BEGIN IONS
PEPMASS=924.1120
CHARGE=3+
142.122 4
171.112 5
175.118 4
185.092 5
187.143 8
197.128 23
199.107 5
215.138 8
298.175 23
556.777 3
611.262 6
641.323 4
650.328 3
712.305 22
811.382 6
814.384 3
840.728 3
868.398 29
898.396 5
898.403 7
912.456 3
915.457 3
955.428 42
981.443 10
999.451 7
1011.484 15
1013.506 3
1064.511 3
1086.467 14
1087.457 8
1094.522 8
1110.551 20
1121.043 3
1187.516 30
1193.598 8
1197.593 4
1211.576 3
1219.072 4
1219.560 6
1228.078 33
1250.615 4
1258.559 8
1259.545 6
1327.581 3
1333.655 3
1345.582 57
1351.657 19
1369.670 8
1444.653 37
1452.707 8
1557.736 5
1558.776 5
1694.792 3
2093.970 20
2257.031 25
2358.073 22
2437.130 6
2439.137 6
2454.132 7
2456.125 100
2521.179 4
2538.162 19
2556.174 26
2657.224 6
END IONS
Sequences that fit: {"LTTPTYGDLNHLVSATMSGVTTC(cys)LR": "fairly high"}
Modifications: cysteinylation on C23 | Formula: C116H192N32O40S3 | Calculated mass: 2769.3136 Da | Backbone bonds with an ion: 19 of 24 | Stretches of unproven order: G7-N10, T22-L24
Assigned peaks: y1 = 175.118, y4 = 611.262, y5 = 712.305, y6 = 811.382, y7 = 868.398, y8 = 955.428, y9 = 1086.467, y10 = 1187.516, y11 = 1258.559, y12 = 1345.582, y13 = 1444.653, y14 = 1557.736, y15 = 1694.792, y19 = 2093.970, y20 = 2257.031, y21 = 2358.073, y22^2 = 1228.078, y23 = 2556.174, y24 = 2657.224, b2 = 215.138, y12-H2O = 1327.581, y22-H2O = 2437.130, y22-H2O^2 = 1219.072, y22-NH3^2 = 1219.560, y23-H2O = 2538.162, b2-H2O = 197.128, b3-H2O = 298.175, a2 = 187.143, internal TP-CO = 171.112, internal TP = 199.107

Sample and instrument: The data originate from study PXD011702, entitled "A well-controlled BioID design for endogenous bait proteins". Organism: Homo sapiens. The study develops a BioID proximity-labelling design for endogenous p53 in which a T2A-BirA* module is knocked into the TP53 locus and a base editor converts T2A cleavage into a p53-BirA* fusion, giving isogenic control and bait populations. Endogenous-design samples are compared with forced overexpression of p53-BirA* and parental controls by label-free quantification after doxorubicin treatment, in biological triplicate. Experimental condition: strain: HCT116; material: cells; treatment: doxorubicin and biotin; dose: doxorubicin 1 µM; biotin 50 µM; time: 24 h; medium: McCoy's 5A with dialyzed FBS; extract: streptavidin enrichment of biotinylated proteins. Enzyme used for proteolysis: trypsin. Spectrometer: Q Exactive. Charge deconvolution was applied to those fragments whose charge was readable.